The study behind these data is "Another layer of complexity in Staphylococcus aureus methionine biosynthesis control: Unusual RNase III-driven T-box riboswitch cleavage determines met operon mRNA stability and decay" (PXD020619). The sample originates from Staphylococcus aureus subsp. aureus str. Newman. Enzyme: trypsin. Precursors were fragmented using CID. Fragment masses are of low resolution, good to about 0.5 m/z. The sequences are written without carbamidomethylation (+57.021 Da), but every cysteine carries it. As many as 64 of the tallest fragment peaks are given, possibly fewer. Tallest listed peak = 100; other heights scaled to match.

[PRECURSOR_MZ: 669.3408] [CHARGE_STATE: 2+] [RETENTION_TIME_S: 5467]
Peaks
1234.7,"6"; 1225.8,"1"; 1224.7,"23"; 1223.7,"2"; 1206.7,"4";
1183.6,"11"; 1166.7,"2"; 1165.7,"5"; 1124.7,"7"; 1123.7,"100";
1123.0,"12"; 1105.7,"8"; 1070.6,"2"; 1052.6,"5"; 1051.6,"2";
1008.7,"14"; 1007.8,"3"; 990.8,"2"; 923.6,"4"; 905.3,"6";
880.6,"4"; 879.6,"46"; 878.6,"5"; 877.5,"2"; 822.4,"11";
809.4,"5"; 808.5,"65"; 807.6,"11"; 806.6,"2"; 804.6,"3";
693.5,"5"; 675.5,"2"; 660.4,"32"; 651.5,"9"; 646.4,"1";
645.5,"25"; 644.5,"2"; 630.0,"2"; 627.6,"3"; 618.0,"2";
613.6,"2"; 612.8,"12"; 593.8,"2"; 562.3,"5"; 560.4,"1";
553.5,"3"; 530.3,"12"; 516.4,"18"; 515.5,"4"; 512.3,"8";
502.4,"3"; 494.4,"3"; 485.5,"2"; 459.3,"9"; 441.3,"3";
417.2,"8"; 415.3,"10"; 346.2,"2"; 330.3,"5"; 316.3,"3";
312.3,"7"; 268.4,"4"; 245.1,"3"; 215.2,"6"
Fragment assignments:
ion	m/z
b2+	215.2
y2+	268.4
b3-H2O+	312.3
b3+	330.3
y3+	415.3
b4-H2O+	441.3
b4+	459.3
a5+	502.4
b5-H2O+	512.3
y4+	516.4
b5+	530.3
y9++	562.3
y10++	612.8
y5-H2O+	627.6
y5+	645.5
y5+ isotope	646.4
p-H2O++	660.4
b6-H2O+	675.5
b6+	693.5
b7-H2O+	804.6
y6+	808.5
y6+ isotope	809.4
b7+	822.4
y7+	879.6
y7+ isotope	880.6
b8+	923.6
y8+	1008.7
b9-H2O+	1052.6
b9+	1070.6
y9-H2O+	1105.7
y9+	1123.7
y9+ isotope	1124.7
b10-H2O+	1165.7
b10-H2O+ isotope	1166.7
b10+	1183.6
y10-H2O+	1206.7
y10+	1224.7
y10+ isotope	1225.8
Candidates, best first:
* ITDEAYETFLK[+8.0142] [almost certain, 99%]
Formula: C55[13C]6H92N10[15N]2O21
Calculated monoisotopic mass: 1336.6642 Da
Share of listed intensity explained: 83%
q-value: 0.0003
Taxon: Staphylococcus aureus